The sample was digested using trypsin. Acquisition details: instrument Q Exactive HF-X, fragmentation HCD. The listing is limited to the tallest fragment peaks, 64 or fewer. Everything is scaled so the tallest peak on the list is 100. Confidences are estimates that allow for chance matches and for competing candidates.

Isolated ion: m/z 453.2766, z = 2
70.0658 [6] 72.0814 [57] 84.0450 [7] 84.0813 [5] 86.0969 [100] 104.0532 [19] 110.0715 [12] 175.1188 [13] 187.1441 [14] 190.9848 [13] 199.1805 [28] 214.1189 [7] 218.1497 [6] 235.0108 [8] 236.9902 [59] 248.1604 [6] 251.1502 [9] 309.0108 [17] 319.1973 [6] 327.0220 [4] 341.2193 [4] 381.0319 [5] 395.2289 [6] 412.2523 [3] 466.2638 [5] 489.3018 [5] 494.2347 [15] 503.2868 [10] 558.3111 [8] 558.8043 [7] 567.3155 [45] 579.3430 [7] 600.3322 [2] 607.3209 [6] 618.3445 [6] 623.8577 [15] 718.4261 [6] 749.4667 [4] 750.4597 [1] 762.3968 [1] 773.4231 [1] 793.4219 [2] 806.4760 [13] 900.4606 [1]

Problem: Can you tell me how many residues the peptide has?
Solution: The peptide has 9 residues.

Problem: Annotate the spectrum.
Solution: 248.1604 is y2 +TK; 395.2289 is y3 +F; 466.2638 is y4 +A; 579.3430 is y5 +L; 806.4760 is y8 +GGL; 214.1189 is b3 +VGG; 341.2193 is int(GGLL); 72.0814 is immonium V; 84.0813 is immonium K-NH3; 86.0969 is immonium L/I

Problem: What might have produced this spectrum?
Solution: VGGLLAFTK [high, 99%]